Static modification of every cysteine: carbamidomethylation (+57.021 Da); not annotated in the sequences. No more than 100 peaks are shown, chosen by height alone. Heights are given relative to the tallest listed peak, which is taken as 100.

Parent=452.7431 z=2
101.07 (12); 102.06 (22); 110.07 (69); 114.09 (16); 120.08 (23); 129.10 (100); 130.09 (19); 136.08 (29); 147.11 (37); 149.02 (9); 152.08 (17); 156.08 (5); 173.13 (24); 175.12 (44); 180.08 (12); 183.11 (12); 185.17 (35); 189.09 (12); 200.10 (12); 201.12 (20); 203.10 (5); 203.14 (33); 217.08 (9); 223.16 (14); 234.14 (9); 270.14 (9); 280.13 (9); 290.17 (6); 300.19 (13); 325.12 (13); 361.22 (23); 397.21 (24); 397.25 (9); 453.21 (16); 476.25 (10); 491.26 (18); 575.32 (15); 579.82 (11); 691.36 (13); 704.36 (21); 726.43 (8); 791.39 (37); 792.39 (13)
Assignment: LSEVDSVR - 0.99
Precursor mass error: +6.1 ppm | Share of listed intensity explained: 28% | Bond coverage: 6 of 7 | Observed mass: 903.472 Da | Specificity: one end was not made by the enzyme
Explained peaks: imm(E) (102.06), a_2 (173.13), y_1 (175.12), b_2-H2O (183.11), b_2 (201.12), y_3 (361.22), y_4 (476.25), y_5 (575.32), y_6 (704.36), y_7 (791.39), y_7 iso1 (792.39)

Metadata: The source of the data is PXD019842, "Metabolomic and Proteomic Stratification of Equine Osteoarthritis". The analysed material came from Equus caballus. Sample details: material: synovial fluid; extract: ProteoMiner depleted. Proteolytic enzyme: trypsin. Source instrument: Q Exactive.